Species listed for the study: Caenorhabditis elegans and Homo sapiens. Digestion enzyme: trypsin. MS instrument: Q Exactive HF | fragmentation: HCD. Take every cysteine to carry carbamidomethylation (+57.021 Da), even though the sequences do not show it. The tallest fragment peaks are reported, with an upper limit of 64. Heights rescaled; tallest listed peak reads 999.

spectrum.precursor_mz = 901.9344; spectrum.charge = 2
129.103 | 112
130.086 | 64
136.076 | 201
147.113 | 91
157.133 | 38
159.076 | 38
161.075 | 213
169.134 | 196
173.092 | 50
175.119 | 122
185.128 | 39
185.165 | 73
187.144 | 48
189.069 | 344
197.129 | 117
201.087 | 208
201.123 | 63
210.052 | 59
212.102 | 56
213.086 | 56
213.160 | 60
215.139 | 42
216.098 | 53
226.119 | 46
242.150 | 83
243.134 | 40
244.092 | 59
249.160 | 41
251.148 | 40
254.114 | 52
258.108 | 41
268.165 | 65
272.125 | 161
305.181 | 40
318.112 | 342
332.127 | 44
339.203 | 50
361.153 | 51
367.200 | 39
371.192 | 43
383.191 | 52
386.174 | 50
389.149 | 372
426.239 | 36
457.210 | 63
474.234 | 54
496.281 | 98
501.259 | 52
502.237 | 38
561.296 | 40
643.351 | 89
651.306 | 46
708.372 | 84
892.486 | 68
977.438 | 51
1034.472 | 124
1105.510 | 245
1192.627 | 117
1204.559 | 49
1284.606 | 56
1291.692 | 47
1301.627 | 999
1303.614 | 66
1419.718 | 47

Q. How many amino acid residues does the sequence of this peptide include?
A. 17 residues long.

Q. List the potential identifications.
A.
#1 GMEAIPVAGGAFSNYYR	99%

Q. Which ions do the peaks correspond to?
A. 136.076 [imm Y] | 157.133 [AI-CO internal] | 161.075 [a2] | 169.134 [PV-CO internal] | 173.092 [EA-CO internal] | 175.119 [y1] | 185.128 [AI internal] | 189.069 [b2] | 197.129 [PV internal] | 201.087 [EA internal] | 268.165 [PVA internal] | 318.112 [b3] | 332.127 [MEA internal] | 361.153 [a4] | 389.149 [b4] | 474.234 [a5] | 502.237 [b5] | 651.306 [y12(2+)] | 977.438 [y8] | 1034.472 [y9] | 1105.510 [y10] | 1204.559 [y11] | 1284.606 [b14-H2O] | 1301.627 [y12]

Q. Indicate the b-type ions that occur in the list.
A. b2, b3, b4 and b5.